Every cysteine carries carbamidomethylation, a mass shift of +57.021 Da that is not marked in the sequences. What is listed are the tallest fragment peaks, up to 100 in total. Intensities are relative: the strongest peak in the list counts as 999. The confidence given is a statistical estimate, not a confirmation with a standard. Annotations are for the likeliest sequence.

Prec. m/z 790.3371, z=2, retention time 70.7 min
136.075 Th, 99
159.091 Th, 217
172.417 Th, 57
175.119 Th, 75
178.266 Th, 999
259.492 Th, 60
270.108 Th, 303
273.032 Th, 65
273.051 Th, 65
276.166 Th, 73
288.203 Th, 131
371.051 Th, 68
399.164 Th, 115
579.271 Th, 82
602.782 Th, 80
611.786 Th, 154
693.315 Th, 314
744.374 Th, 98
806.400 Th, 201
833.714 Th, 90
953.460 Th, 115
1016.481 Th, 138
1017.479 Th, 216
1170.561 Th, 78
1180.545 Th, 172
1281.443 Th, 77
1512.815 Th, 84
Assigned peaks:
ion	m/z
y1+ +R	175.119
y2+ +T	276.166
y5+ +SSE	579.271
y6+ +N	693.315
y7+ +I	806.400
y8+ +F	953.460
y11++ +PGD	611.786
y11-H2O++	602.782
int. DPG	270.108
Best hit: (-17.03)-QMDPGDFINSSETR
Reliability: 99%
PTMs: cyclisation to pyroglutamate on the N-terminus; Calculated monoisotopic mass: 1578.6620 Da; Explained intensity: 33%; Cleavages seen: 7 of 13; Protein: CLIP-associating protein 1 (CLASP2, A0A2I3MS40); Residues: 1026-1039; Measured neutral mass: 1578.660 Da; Residues whose order the peaks leave open: Q1-D3, P4-D6, S10-E12

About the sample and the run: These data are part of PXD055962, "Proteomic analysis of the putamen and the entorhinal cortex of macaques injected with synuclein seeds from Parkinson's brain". Peptides were generated by digestion with trypsin. The mass spectrometer used was Orbitrap Fusion Lumos, with HCD as the fragmentation method.